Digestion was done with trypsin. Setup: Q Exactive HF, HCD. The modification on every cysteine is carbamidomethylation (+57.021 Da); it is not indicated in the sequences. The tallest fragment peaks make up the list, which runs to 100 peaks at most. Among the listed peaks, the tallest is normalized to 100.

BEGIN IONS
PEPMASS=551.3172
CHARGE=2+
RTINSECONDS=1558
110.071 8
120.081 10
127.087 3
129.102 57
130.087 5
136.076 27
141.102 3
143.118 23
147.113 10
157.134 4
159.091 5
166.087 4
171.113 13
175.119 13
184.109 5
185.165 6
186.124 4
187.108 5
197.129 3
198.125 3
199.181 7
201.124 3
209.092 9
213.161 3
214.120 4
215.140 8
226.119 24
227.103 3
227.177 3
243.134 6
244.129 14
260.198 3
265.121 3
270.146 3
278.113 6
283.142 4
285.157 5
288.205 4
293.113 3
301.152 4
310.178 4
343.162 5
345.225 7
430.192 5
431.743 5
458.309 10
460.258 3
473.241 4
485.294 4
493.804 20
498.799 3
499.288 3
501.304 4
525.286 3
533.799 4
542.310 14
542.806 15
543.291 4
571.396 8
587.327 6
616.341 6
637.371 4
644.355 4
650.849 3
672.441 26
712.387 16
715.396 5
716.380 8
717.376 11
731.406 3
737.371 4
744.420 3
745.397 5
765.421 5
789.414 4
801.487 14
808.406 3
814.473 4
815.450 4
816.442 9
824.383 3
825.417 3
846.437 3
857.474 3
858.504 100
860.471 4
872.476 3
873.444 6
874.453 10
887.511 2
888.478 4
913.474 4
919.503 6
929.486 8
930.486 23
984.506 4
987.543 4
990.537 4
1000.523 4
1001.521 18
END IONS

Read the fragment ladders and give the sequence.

Precursor: m/z 551.3172; charge: 2+; neutral mass: 1100.620 Da.

From a start of water plus a proton (19.018), the y ions read from the C-terminal end:
y1 175.119: +156.101 = R
y2 288.205: +113.086 = L/I
y3 345.225: +57.020 = G
y4 458.309: +113.084 = L/I
y5 571.396: +113.087 = L/I
y6 672.441: +101.045 = T
y7 801.487: +129.046 = E
y8 858.504: +57.017 = G
Whole peptide (MH+) minus the last y ion: 243.12 = possibly D + K, or R + S (order not shown)

b ladder from the N-terminus, baseline proton = 1.007:
b2 244.129: +243.122 = possibly D + K, or R + S (order not shown)
b3 301.152: +57.023 = G
b4 430.192: +129.040 = E

From these steps alone: (243.122 Da)GETLLGLR. Mass does not tell L from I, so L stands for either.

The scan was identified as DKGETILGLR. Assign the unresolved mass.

The gap of 243.122 is DK, calculated 243.122.
The whole peptide comes to 1100.619 Da, against 1100.620 measured.

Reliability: 99%
Peak labels: {"y8+": 858.504, "y6+": 672.441, "b2-H2O+": 226.119, "y9++": 493.804, "p-NH3++": 542.806, "p-H2O++": 542.310, "b2+": 244.129, "y7+": 801.487, "y1+": 175.119, "y4+": 458.309, "y5+": 571.396, "y3+": 345.225, "b4+": 430.192, "b3-H2O+": 283.142, "y2+": 288.205, "y9-NH3++": 485.294, "b3+": 301.152, "b2-NH3+": 227.103}
Looks chimeric with: IAGPGASYIVR (2+), giving y5+ 637.371, y7+ 765.421, y9+ 919.503, y10+ 990.537